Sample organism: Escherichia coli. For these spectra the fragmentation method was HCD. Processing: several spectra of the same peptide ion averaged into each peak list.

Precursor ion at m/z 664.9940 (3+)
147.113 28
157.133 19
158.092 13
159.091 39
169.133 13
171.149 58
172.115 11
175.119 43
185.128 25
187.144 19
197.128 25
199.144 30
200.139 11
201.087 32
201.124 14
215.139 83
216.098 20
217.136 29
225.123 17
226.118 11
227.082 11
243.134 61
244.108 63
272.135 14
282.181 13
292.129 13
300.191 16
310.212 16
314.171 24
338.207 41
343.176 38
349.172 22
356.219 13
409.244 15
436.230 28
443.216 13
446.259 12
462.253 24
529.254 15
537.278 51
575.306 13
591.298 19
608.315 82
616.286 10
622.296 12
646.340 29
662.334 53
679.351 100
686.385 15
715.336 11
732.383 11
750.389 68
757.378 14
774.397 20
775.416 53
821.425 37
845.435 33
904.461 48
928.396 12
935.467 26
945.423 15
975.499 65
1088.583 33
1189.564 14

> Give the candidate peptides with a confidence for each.
1. WGVWSGSANLNAAAATFNR [99%]

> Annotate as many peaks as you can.
y6 = 679.351; y5 = 608.315; y7 = 750.389; b2 = 244.108; y4 = 537.278; y1 = 175.119; Imm-W = 159.091; b3 = 343.176; y8 = 821.425; y3 = 436.230; y9 = 935.467; int(GSA) = 216.098; b9 = 945.423; b4 = 529.254; y2-NH3 = 272.135; y1-NH3 = 158.092; b9-NH3 = 928.396; y7-H2O = 732.383; b5 = 616.286

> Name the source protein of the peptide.
AsmA family protein YicH (yicH, P31433), residues 423 to 441.

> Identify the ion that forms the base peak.
The peak at m/z 679.351 is assigned to y6, which represents the last 6 residues (AATFNR), charge 1+.